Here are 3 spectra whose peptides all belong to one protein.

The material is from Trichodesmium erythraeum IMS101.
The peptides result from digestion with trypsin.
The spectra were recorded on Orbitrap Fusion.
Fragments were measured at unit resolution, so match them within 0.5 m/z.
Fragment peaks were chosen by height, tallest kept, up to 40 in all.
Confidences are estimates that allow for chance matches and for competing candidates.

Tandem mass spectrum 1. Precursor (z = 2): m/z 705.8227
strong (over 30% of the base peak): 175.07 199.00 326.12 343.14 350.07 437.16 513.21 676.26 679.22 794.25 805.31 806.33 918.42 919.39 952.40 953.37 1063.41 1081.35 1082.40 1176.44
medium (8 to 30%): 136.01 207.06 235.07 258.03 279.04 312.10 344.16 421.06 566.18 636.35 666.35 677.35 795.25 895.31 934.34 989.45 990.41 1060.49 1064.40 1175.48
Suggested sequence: ESIEGTDLEFDR (99%)
Peak labels: y1 (175.07), y3 (437.16), y4 (566.18), y5 (679.22), y6 (794.25), y7 (895.31), y8 (952.40), y9 (1081.35), y8-H2O (934.34), b2-H2O (199.00), b3-H2O (312.10), y8 iso1 (953.37), y9 iso1 (1082.40)

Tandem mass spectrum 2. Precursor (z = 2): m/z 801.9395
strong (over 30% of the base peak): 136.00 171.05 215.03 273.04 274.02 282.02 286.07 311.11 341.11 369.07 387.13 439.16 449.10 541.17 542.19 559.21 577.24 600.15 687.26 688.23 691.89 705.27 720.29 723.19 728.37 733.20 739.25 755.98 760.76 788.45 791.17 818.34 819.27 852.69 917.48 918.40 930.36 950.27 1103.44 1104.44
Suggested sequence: LGDTLSVVIQQSNTK (99%)
Peak labels: y4 (449.10), y5 (577.24), y6 (705.27), y7 (818.34), y8 (917.48), y10 (1103.44), b2 (171.05), b3 (286.07), b4 (387.13), b4-H2O (369.07), a6 or y5-H2O (559.21), y8 iso1 (918.40), y10 iso1 (1104.44)

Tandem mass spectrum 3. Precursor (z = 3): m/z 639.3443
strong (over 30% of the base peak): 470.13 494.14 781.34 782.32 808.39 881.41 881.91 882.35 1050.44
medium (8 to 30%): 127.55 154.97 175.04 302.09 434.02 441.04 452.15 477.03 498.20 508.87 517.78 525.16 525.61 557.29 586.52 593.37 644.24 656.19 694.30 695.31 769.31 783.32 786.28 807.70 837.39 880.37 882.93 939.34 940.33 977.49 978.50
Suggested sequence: GPFVRPNNGPVSTVYGVR (99%)
Peak labels: y1 (175.04), y4 (494.14), y5 (593.37), y6 (694.30), y7 (781.34), y8 (880.37), y9 (977.49), y10++ (517.78), y15++ (808.39), y16++ (881.41), b2 (154.97), b3 (302.09), b5 (557.29), b9 (939.34), b9++ (470.13), y10-H2O++ (508.87), y6 iso1 (695.31), y7 iso1 (782.32), b9 iso1 (940.33)

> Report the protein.
Peptidase M23B (Tery_1170, Q116P3).

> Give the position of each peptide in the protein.
LGDTLSVVIQQSNTK (45-59), ESIEGTDLEFDR (131-142), GPFVRPNNGPVSTVYGVR (158-175).

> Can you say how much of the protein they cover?
Residues covered: 45; residues in the protein: 294; coverage: 15%.